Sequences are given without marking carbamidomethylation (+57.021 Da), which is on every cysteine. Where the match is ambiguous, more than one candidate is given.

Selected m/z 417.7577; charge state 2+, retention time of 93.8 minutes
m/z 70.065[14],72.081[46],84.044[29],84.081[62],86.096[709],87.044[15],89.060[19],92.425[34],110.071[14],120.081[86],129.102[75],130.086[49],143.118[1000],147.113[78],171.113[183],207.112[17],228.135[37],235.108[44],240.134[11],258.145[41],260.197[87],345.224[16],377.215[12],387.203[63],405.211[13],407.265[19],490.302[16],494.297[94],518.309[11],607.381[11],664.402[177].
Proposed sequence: GLGISFLK, secure
Calculated monoisotopic mass: 833.5011 Da | Precursor error: -0.3 ppm | Intensity explained: 91% | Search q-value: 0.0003 | Protein match: GTPase Obg (obg, O25074) | Location: 223-230 | Taxon: Helicobacter pylori
Assignments: 147.113 y1; 260.197 y2; 407.265 y3; 494.297 y4; 607.381 y5; 664.402 y6; 171.113 b2; 228.135 b3; 129.102 y1-H2O; 130.086 y1-NH3; 143.118 a2; 207.112 SF-CO internal; 235.108 SF internal; 240.134 GIS-H2O internal; 258.145 GIS internal; 405.211 GISF internal; 84.081 imm(K-NH3); 86.096 imm(L/I); 120.081 imm(F)

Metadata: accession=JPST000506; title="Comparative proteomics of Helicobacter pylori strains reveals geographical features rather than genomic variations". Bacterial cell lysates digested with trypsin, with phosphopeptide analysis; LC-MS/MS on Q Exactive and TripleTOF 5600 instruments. Sample details: organism: Helicobacter pylori. The protein sample was treated with trypsin for digestion.